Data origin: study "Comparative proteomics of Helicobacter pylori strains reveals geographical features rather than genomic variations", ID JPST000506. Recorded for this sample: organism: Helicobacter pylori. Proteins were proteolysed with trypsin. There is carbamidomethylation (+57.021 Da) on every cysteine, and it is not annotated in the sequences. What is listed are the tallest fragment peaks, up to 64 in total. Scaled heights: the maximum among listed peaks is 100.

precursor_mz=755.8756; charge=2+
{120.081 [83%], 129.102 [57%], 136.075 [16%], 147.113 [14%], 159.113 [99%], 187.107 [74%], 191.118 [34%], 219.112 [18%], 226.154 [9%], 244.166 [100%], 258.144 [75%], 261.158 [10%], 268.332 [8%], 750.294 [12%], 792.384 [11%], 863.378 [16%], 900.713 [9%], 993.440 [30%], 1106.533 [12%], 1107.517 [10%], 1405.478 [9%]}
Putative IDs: {"SVAFLSDGDFLDPK": "probable, 90%"}
Modifications: none | Formula: C69H103N15O23 | Theoretical neutral mass: 1509.7351 Da | Precursor mass error: +1.0 ppm | Share of listed intensity explained: 87% | Cleavages seen: 6 of 13 | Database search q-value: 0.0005 | Measured neutral mass: 1509.737 Da
Matched peaks: 120.08 F immonium | 129.10 y1-H2O | 147.11 y1 | 159.11 a2 | 187.11 b2 | 191.12 AF-CO internal | 219.11 AF internal | 226.15 y2-H2O | 244.17 y2 | 258.14 b3 | 261.16 FL internal | 993.44 y9 | 1106.53 y10